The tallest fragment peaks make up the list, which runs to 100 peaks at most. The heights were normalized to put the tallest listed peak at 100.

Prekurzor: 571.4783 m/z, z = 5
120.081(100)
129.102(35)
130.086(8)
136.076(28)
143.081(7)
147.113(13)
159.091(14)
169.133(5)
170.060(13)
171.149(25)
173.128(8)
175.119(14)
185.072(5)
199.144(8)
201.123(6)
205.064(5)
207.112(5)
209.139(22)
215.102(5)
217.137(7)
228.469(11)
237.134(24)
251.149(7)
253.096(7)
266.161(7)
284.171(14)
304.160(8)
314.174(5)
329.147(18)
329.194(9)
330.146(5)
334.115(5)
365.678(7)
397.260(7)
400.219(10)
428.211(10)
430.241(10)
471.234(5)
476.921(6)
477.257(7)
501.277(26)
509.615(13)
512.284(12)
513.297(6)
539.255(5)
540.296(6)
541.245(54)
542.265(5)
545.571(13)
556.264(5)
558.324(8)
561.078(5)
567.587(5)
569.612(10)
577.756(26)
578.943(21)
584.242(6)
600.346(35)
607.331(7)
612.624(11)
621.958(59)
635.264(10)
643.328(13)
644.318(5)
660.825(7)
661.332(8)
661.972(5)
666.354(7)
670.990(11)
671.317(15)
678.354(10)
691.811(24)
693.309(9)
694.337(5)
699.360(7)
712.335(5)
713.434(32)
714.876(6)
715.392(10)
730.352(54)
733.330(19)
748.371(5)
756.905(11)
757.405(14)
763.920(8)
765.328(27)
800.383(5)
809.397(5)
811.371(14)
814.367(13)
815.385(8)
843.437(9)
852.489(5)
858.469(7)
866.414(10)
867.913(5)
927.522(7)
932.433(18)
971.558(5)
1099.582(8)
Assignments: 147.113 -> y1 +K, 284.171 -> y2 +H, 397.260 -> y3 +L, 512.284 -> y4 +D, 643.328 -> y5 +M, 730.352 -> y6 +S, 365.678 -> y6 2+, 843.437 -> y7 +I, 237.134 -> b2 +HV, 471.234 -> b4 +AY, 660.825 -> b12 2+, 811.371 -> b15 2+ +EGD, 541.245 -> b15 3+, 867.913 -> b16 2+ +L, 578.943 -> b16 3+, 932.433 -> b17 2+ +E, 621.958 -> b17 3+, 129.102 -> y1-H2O, 130.086 -> y1-NH3, 266.161 -> y2-H2O, 694.337 -> y12-NH3 2+, 209.139 -> a2, 120.081 -> imm(F), 136.076 -> imm(Y), 661.332 -> b12 2+ isotope
Interpretation: HVAYVEGSRSPHEGDLEFISMDLHK
Posterior probability: 0.99
Could also be: none in contention
Elemental formula: C125H189N35O40S
Calculated monoisotopic mass: 2852.3552 Da
Precursor mass error: -0.0 ppm
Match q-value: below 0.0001
Organism: Homo sapiens
Measured neutral mass: 2852.355 Da

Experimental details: This sample is of Homo sapiens origin. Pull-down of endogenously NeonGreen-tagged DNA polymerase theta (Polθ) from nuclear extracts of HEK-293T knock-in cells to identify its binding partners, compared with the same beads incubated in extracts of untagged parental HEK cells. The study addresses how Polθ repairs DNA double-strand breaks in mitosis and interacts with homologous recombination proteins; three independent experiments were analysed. Experimental condition: strain: HEK-293T; material: nuclear extract; extract: mNeonGreen-Trap immunoprecipitation. Digestion protease: trypsin. Fragmentation by HCD; spectra measured on Orbitrap Exploris 480.